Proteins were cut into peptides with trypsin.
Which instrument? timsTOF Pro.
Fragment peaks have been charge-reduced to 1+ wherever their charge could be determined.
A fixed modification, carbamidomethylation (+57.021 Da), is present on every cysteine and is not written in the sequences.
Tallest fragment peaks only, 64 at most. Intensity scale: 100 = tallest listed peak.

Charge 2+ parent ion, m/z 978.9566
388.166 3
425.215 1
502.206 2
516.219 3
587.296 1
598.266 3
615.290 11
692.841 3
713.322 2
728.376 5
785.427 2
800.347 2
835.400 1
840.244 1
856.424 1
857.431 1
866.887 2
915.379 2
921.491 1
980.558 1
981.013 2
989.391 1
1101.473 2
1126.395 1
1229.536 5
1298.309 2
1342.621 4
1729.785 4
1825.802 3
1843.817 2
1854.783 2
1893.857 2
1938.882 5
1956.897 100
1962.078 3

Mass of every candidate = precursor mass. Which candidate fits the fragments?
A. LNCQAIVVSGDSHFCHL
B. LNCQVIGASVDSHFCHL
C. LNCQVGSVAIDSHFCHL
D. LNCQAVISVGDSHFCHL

LNCQVIGASVDSHFCHL, choice B.

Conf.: confident, 99%
Fragment ions: 1956.897 [parent]; 615.290 [b5]; 1229.536 [y11]; 728.376 [b6]; 1729.785 [y15]; 1342.621 [y12]; 516.219 [b4]; 598.266 [b5-NH3]; 1825.802 [b16]; 388.166 [b3]; 1843.817 [y16]; 800.347 [y6]; 915.379 [y7]; 713.322 [y5]; 1101.473 [y9]; 502.206 [internal NCQV]; 857.431 [b8 isotope]; 856.424 [b8]; 587.296 [a5]